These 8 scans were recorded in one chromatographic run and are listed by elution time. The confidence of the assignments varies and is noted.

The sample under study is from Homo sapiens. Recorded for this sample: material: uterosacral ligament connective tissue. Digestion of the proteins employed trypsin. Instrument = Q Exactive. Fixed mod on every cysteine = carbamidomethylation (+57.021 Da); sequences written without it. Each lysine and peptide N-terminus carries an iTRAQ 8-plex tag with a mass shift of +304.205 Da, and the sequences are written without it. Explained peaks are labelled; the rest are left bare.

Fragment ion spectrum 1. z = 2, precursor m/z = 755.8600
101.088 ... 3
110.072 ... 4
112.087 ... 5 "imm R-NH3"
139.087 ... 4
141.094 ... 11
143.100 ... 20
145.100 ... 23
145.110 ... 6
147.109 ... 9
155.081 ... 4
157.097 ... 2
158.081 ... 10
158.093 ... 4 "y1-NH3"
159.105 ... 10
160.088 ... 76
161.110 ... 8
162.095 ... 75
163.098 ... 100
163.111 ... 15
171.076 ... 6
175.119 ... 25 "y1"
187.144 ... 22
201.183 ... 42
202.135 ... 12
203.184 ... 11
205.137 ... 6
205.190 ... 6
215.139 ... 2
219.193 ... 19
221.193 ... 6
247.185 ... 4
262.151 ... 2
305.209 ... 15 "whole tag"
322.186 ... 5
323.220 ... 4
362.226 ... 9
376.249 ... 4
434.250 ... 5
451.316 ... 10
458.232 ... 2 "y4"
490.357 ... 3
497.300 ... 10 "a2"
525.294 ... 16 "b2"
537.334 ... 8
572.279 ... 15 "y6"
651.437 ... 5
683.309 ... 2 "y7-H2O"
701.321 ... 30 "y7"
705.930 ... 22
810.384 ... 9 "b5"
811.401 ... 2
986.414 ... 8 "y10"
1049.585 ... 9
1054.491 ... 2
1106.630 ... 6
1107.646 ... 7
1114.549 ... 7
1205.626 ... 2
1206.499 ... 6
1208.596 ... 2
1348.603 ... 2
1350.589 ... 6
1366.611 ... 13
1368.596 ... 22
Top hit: GYP[Oxidation]GDEGGPGER 0.40

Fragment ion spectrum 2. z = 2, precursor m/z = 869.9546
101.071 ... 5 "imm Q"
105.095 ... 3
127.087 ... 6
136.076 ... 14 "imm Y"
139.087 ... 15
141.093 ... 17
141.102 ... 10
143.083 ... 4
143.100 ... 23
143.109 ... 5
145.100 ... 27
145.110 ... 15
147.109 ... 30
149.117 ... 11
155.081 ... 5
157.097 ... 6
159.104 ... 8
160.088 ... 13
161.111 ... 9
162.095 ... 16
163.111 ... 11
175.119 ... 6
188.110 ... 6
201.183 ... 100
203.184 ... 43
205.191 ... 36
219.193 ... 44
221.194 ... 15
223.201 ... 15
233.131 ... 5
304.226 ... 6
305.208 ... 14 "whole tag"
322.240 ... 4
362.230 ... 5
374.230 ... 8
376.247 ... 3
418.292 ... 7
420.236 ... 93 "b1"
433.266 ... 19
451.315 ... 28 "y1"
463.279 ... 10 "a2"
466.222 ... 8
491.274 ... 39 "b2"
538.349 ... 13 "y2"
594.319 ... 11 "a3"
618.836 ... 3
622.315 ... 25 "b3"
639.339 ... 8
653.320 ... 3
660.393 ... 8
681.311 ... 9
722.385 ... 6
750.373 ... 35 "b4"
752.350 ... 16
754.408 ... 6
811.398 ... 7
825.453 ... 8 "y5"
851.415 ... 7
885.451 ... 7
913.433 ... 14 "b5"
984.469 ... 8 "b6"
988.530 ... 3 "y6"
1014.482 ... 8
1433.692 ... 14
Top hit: DAMQYASESK picked at isotope +1 0.99

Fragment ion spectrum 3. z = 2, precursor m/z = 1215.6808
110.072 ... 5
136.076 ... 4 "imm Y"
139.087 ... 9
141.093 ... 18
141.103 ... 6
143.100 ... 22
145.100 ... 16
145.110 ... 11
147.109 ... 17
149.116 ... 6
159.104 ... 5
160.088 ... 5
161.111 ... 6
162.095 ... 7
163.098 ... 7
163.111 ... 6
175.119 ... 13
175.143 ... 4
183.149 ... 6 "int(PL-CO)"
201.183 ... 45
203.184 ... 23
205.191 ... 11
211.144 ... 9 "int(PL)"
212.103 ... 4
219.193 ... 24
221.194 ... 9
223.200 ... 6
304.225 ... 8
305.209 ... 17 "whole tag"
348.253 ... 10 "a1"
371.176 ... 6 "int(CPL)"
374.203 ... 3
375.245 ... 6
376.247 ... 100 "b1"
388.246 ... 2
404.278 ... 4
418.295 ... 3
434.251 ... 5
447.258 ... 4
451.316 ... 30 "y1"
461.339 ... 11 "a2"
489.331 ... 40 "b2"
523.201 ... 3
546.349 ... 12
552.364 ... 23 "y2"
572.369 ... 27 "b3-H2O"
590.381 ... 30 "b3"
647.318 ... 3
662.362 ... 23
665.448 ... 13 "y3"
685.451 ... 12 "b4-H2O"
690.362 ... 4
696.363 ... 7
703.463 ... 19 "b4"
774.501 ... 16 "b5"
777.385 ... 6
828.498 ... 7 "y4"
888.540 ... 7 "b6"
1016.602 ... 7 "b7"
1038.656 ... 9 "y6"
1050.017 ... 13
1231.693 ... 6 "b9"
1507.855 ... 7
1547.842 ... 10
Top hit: AITIANQTNCPLYITK picked at isotope +1 0.99

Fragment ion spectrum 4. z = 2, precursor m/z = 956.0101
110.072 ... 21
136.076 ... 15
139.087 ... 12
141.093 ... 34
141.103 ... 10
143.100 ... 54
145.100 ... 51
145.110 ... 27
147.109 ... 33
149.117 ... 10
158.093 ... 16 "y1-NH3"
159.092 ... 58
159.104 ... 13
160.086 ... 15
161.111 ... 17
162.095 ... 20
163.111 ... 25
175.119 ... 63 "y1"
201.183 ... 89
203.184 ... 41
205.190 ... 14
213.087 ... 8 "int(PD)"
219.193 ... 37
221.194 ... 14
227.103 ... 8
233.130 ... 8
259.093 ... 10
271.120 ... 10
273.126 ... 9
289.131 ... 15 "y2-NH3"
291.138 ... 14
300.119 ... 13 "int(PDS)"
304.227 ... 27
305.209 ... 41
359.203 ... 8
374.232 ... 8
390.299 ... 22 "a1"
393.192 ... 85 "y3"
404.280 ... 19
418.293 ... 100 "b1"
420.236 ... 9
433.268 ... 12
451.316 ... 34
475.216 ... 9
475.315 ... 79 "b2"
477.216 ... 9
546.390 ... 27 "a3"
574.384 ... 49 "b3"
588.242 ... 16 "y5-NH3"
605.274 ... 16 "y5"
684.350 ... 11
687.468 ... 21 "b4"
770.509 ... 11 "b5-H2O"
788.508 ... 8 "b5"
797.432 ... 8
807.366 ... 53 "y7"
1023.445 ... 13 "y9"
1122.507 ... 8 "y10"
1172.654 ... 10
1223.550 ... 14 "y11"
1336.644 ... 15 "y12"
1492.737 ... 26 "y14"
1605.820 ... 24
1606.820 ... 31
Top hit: LGVLTVTDTTPDSMR picked at isotope +1 0.99

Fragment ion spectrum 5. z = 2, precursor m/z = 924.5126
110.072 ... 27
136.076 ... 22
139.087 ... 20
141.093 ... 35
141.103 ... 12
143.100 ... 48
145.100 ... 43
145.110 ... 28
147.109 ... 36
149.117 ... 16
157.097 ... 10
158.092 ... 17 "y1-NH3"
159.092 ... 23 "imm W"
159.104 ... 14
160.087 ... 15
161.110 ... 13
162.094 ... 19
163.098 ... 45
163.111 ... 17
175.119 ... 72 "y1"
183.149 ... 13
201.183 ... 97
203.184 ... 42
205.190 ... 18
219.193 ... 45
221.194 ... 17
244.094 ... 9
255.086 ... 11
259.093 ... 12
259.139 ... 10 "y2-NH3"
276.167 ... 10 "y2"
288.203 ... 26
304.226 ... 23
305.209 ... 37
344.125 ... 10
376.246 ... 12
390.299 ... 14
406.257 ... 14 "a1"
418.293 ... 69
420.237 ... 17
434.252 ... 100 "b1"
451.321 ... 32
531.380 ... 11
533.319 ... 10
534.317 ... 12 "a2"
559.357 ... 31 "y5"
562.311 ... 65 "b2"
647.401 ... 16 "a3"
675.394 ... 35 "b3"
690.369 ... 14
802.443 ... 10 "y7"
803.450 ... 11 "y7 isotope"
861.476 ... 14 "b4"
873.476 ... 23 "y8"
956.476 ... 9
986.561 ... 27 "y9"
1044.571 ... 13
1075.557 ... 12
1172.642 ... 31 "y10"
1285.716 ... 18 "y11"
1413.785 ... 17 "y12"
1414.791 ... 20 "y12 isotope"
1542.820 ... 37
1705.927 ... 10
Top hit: EQLWLANEGLITR picked at isotope +1 0.99

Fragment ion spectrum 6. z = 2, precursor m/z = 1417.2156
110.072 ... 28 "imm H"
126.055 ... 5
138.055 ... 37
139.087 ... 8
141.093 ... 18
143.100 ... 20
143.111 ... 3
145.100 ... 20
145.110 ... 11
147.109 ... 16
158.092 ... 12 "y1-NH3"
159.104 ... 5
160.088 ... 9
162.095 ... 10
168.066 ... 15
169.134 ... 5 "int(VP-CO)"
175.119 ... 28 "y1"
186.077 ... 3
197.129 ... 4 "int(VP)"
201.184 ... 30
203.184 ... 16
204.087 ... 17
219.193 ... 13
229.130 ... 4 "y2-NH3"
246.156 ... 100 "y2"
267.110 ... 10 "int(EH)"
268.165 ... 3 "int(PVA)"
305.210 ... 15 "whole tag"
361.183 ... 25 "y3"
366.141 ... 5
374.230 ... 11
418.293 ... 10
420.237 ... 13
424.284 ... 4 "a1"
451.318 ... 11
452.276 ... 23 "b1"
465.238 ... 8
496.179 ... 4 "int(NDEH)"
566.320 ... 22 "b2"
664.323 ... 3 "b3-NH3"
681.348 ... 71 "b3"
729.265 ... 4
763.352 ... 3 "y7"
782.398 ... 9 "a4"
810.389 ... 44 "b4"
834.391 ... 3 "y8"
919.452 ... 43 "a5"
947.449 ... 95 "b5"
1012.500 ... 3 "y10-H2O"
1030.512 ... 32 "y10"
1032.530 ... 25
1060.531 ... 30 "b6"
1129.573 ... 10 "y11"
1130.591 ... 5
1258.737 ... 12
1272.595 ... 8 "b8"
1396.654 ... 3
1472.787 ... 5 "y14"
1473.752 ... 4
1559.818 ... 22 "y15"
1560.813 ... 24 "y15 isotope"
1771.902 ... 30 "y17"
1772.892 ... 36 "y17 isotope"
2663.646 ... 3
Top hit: FNDEHIPDSPFVVPVASLSDDAR picked at isotope +2 0.99

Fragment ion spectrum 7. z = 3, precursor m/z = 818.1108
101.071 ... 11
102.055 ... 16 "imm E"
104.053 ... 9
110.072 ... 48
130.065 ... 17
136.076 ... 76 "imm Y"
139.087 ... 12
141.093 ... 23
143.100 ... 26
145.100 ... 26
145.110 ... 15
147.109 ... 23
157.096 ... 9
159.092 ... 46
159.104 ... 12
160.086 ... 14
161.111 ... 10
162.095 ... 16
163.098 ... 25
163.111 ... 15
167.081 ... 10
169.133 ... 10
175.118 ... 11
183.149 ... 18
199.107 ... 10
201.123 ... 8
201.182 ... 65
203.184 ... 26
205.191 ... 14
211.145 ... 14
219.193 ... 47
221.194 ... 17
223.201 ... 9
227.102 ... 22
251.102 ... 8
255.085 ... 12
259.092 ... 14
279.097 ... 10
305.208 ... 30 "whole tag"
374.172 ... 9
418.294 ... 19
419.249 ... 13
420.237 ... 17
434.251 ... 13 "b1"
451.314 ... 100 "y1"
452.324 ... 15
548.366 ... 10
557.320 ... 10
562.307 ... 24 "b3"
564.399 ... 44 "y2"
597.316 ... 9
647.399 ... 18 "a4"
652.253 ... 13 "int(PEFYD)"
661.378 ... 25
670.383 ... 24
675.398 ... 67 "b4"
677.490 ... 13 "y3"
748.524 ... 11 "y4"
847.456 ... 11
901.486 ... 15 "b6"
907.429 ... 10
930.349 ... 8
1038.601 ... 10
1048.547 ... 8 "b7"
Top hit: EAGIPEFYDYDVALIK picked at isotope +1 0.99

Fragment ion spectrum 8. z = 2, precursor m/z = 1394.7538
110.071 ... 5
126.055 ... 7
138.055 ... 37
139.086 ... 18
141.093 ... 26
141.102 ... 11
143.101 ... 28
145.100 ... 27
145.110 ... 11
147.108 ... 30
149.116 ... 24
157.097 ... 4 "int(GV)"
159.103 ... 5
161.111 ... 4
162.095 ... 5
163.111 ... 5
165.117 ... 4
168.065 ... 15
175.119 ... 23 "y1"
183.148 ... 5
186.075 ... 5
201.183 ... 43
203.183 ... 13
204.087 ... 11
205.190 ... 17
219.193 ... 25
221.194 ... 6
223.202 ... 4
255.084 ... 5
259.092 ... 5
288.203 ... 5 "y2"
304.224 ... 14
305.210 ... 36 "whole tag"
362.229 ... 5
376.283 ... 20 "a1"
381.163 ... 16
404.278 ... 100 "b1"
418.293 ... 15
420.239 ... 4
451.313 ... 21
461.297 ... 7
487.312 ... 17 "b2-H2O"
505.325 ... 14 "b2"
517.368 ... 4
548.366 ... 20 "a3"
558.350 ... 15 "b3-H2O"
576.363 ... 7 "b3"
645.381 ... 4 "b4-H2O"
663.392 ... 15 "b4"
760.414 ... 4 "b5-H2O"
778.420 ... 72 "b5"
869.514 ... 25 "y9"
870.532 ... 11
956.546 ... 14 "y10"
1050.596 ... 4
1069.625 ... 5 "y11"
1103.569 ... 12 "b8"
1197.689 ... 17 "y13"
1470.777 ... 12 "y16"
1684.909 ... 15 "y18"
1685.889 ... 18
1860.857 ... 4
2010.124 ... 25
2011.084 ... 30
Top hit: VTASDPLDTLGSEGALSPGGVASLLR picked at isotope +1 0.99